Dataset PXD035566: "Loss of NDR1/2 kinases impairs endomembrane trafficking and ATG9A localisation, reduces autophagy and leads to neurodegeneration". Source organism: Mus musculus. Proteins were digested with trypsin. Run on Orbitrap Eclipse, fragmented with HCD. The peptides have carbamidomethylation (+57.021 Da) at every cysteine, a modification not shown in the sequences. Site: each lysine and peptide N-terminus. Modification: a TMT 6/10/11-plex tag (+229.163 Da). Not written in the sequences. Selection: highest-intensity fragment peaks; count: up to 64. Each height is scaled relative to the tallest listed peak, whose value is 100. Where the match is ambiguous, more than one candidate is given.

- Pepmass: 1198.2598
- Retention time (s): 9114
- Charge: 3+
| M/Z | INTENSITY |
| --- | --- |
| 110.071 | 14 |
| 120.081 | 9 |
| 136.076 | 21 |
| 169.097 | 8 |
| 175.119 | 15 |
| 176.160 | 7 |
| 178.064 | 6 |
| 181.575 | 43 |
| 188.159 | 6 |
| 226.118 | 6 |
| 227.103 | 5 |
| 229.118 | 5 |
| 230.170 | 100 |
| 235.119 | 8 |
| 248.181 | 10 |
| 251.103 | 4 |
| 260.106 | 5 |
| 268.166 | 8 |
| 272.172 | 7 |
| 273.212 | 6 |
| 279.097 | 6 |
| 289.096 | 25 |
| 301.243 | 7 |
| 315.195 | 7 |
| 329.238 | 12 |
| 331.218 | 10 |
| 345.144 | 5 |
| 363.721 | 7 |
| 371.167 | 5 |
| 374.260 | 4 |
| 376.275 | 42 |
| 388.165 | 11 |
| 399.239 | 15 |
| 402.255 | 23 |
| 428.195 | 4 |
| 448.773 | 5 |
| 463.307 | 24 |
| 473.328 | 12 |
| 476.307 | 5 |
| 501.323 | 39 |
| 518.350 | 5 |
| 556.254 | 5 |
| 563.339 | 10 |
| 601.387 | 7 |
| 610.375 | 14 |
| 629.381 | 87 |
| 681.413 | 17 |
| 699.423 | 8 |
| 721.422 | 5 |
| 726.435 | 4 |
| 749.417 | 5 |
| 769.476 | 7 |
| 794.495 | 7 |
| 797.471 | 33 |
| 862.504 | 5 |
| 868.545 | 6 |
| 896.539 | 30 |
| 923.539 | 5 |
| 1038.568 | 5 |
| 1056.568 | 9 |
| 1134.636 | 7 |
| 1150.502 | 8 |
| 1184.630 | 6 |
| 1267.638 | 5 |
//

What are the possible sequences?
TAVQPAVCQVIGMYDYTAQNDDELAFSK
How sure: almost certain, 99%

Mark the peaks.
120.081: imm F, 136.076: imm Y, 169.097: int. PA, 226.118: int. QP, 230.170: intact tag, 251.103: int. YD-CO, 260.106: int. VC, 268.166: int. PAV, 279.097: int. YD, 289.096: int. CQ, 331.218: b(1), 374.260: a(2), 376.275: y(1), 388.165: int. VCQ, 402.255: b(2), 428.195: int. PAVC, 463.307: y(2), 473.328: a(3), 501.323: b(3), 556.254: int. PAVCQ, 601.387: a(4), 610.375: y(3), 629.381: b(4), 681.413: y(4), 726.435: b(5), 769.476: a(6), 794.495: y(5), 797.471: b(6), 868.545: a(7), 896.539: b(7), 923.539: y(6), 1038.568: y(7), 1056.568: b(8), 1184.630: b(9), 1267.638: y(9)